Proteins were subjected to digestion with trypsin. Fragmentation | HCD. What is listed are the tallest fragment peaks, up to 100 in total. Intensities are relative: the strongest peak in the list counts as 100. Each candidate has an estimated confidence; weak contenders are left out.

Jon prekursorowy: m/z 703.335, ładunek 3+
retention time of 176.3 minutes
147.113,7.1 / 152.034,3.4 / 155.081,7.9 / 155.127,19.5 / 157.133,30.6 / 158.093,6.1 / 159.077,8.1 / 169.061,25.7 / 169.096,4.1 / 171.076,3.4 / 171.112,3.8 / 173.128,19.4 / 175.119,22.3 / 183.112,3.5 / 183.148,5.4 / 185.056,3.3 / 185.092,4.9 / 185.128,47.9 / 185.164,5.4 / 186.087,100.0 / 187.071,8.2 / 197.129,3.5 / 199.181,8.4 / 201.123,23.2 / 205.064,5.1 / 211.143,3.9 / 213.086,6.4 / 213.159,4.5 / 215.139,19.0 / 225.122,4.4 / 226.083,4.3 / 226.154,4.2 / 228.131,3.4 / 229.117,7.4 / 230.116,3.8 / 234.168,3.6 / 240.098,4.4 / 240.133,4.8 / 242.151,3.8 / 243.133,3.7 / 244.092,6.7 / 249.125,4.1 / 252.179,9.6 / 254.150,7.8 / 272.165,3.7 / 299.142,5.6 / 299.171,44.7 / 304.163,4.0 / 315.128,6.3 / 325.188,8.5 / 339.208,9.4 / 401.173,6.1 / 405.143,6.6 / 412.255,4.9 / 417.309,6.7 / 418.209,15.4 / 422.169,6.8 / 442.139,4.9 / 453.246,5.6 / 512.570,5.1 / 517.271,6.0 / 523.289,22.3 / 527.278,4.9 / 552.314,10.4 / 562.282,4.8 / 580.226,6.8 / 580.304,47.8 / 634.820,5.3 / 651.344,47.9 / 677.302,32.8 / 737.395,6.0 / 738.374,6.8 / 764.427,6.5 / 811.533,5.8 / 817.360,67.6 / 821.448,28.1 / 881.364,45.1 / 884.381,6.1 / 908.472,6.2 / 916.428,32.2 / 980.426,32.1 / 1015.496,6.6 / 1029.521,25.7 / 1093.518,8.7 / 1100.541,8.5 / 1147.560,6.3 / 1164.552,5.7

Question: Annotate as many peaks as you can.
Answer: y1 at 175.119, y2 at 304.163, y3 at 418.209, y4 at 517.271, y5 at 677.302, y7 at 881.364, y8 at 980.426, y9 at 1093.518, y10 at 1164.552, b2 at 186.087, b3 at 299.171, b4 at 412.255, b10 at 1015.496, y3-NH3 at 401.173, y7-CH4SO at 817.360, y8-CH4SO at 916.428, y9-CH4SO at 1029.521, b2-NH3 at 169.061, b6-H2O at 552.314, a2 at 158.093, int. DQA at 315.128, int. TGMD at 405.143

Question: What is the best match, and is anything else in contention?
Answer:
- GQLITGMDQALVGM(ox)C(cam)VNER, probability 99%

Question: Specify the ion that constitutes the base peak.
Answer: m/z 186.087 is labelled b2, which refers to the first 2 residues (GQ), charge 1+.

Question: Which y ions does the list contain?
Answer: y1, y2, y3, y4, y5, y7, y8, y9 and y10.

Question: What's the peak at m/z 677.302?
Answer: The peak at m/z 677.302 belongs to y5, i.e. the last 5 residues (CVNER), charge 1+.